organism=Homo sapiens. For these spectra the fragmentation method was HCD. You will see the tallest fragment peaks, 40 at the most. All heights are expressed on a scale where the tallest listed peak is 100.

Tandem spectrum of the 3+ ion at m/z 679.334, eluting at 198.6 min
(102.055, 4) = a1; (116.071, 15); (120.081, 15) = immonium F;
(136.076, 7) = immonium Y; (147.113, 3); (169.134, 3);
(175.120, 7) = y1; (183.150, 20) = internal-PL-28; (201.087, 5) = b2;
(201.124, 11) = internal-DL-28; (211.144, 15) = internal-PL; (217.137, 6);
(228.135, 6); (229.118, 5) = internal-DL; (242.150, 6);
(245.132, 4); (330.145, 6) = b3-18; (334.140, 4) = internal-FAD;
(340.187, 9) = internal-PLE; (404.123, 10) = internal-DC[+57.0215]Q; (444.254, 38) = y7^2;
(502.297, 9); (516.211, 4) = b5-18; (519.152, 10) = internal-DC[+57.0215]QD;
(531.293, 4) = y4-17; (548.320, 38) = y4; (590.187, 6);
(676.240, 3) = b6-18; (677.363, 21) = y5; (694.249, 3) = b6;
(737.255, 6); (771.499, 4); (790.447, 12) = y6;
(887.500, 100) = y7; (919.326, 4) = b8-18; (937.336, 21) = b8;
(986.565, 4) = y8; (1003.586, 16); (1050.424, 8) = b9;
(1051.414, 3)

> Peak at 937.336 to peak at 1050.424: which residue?
The difference is 113.088, which corresponds to leucine or isoleucine (L/I), residue mass 113.084.

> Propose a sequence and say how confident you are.
- EAFADC[+57.0215]QDLVPLEPYLR - 0.99